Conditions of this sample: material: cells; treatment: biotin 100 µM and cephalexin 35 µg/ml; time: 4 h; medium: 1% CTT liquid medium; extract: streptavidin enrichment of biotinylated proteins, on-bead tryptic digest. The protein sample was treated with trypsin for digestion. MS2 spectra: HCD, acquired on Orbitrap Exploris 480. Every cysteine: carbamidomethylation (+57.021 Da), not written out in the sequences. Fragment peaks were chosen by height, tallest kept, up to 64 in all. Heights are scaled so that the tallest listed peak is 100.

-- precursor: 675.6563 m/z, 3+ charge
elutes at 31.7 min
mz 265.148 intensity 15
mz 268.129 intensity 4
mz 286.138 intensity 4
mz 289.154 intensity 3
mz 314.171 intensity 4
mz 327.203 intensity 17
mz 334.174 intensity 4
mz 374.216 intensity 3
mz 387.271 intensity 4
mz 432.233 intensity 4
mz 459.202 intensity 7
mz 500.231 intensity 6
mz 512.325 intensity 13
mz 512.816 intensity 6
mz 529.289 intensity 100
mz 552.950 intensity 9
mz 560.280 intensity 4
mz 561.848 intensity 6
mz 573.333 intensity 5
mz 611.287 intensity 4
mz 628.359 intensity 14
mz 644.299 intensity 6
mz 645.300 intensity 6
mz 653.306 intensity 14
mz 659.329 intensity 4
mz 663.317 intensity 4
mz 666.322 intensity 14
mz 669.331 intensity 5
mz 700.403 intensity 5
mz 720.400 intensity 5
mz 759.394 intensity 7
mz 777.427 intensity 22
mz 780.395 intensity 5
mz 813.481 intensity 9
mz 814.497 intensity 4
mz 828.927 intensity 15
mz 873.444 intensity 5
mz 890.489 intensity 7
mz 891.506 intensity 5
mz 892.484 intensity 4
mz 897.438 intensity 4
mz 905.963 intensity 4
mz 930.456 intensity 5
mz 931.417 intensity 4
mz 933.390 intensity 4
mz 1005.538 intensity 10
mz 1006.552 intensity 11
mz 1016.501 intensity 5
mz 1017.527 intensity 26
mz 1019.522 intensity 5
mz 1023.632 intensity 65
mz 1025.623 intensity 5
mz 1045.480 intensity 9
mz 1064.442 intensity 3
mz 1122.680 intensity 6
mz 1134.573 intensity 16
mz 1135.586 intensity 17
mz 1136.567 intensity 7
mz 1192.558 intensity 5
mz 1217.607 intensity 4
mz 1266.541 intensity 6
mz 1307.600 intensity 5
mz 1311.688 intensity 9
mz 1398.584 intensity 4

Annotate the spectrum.
432.233 -> y3 +AWR | 529.289 -> y4 +P | 265.148 -> y4^2 | 628.359 -> y5 +V | 759.394 -> y6 +M | 873.444 -> y7 +N | 930.456 -> y8 +G | 1045.480 -> y9 +N[Deamidated] | 1192.558 -> y10 +F | 1307.600 -> y11 +D | 334.174 -> b3 +GIY | 1266.541 -> b12 | 645.300 -> y11-18^2 | 268.129 -> PTS-18 internal | 286.138 -> PTS internal | 500.231 -> PTSVD internal

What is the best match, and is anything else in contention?
GIYPTSVDFN[Deamidated]GNMVPAWR, 99%

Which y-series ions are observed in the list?
y3, y4, y5, y6, y7, y8, y9, y10 and y11.

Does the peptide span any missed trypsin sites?
None.